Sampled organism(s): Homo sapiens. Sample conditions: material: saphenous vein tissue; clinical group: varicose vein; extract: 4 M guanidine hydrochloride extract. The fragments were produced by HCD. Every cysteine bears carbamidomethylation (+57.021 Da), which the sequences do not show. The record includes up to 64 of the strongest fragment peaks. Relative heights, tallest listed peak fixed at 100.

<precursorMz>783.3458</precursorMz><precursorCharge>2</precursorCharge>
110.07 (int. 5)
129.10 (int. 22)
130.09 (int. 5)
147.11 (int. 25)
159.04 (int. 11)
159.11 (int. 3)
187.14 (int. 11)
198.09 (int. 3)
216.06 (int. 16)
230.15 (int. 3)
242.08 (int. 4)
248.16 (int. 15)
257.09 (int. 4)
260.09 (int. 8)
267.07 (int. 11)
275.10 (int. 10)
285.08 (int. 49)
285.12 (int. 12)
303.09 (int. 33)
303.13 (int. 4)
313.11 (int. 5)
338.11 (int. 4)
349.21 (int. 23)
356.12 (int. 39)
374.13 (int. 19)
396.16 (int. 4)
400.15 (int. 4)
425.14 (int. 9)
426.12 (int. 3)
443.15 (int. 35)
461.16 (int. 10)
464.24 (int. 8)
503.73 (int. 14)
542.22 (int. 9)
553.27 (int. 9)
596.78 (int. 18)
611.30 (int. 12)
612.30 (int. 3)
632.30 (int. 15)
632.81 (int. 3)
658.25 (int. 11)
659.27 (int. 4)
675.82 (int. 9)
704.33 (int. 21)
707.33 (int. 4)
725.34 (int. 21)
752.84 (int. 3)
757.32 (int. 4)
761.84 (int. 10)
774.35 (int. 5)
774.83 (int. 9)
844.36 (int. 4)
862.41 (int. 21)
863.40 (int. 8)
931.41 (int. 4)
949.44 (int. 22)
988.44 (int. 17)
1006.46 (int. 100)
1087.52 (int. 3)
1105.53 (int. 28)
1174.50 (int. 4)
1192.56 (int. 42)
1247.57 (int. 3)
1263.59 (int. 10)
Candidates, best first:
#1 [Carbamyl]-DGSASVGSHNFDTTK - 0.99
Chemical formula: C63H96N20O27
Calculated mass: 1564.6754 Da
Mass error: +1.1 ppm
Bond coverage: 14 of 14
Protein match: Collagen alpha-1(VI) chain (COL6A1, P12109)
Residues: 835-849
Explained peaks:
110.07 (int. 5) (imm H)
129.10 (int. 22) (y(1)-H2O)
130.09 (int. 5) (y(1)-NH3)
147.11 (int. 25) (y(1))
159.04 (int. 11) (b(1))
159.11 (int. 3) (unassigned)
187.14 (int. 11) (unassigned)
198.09 (int. 3) (unassigned)
216.06 (int. 16) (b(2))
230.15 (int. 3) (y(2)-H2O)
242.08 (int. 4) (unassigned)
248.16 (int. 15) (y(2))
257.09 (int. 4) (unassigned)
260.09 (int. 8) (unassigned)
267.07 (int. 11) (unassigned)
275.10 (int. 10) (a(3))
285.08 (int. 49) (b(3)-H2O)
285.12 (int. 12) (unassigned)
303.09 (int. 33) (b(3))
303.13 (int. 4) (GSAS internal)
313.11 (int. 5) (unassigned)
338.11 (int. 4) (unassigned)
349.21 (int. 23) (y(3))
356.12 (int. 39) (b(4)-H2O)
374.13 (int. 19) (b(4))
396.16 (int. 4) (GSHN internal)
400.15 (int. 4) (unassigned)
425.14 (int. 9) (unassigned)
426.12 (int. 3) (unassigned)
443.15 (int. 35) (b(5)-H2O)
461.16 (int. 10) (b(5))
464.24 (int. 8) (y(4))
503.73 (int. 14) (y(9)++)
542.22 (int. 9) (b(6)-H2O)
553.27 (int. 9) (y(10)++)
596.78 (int. 18) (y(11)++)
611.30 (int. 12) (y(5))
612.30 (int. 3) (unassigned)
632.30 (int. 15) (y(12)++)
632.81 (int. 3) (unassigned)
658.25 (int. 11) (unassigned)
659.27 (int. 4) (unassigned)
675.82 (int. 9) (y(13)++)
704.33 (int. 21) (y(14)++)
707.33 (int. 4) (y(6)-H2O)
725.34 (int. 21) (y(6))
752.84 (int. 3) (unassigned)
757.32 (int. 4) (unassigned)
761.84 (int. 10) (unassigned)
774.35 (int. 5) (parent-H2O++)
774.83 (int. 9) (parent-NH3++)
844.36 (int. 4) (unassigned)
862.41 (int. 21) (y(7))
863.40 (int. 8) (unassigned)
931.41 (int. 4) (unassigned)
949.44 (int. 22) (y(8))
988.44 (int. 17) (y(9)-H2O)
1006.46 (int. 100) (y(9))
1087.52 (int. 3) (y(10)-H2O)
1105.53 (int. 28) (y(10))
1174.50 (int. 4) (unassigned)
1192.56 (int. 42) (y(11))
1247.57 (int. 3) (unassigned)
1263.59 (int. 10) (y(12))